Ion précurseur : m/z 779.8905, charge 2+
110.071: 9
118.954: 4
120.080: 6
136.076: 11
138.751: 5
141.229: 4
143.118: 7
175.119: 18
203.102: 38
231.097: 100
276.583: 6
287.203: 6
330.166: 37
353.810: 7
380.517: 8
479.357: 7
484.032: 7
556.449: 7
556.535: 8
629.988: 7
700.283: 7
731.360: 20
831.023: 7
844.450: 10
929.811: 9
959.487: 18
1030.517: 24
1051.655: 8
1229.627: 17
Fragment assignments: 231.10 = b2, 203.10 = a2, 330.17 = b3, 1030.52 = y9, 731.36 = y6, 959.49 = y8, 175.12 = y1, 844.45 = y7
Candidates: {"TEVAQADLNEAIER": "99%"}
Chemical formula: C64H107N19O26; Mass error: +1.9 ppm; Neutral mass: 1557.766 Da; Order not shown by the fragments: T1-E2, A4-Q5, N9-E13

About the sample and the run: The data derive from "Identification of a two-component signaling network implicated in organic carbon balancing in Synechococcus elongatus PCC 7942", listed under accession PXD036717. The origin of the sample is Synechococcus elongatus PCC 7942 = FACHB-805. Sample conditions: strain: PCC 7942; material: cells; genotype: sucrose export strain (CscB-SPS); extract: streptavidin-enriched biotinylated proteins; comparison: NblS-APEX2 bait versus parent strain without fusion. Enzyme used for proteolysis: trypsin. Instrument used: Q Exactive. Multiply charged fragments may be listed at their singly charged m/z, since the data were charge-deconvoluted.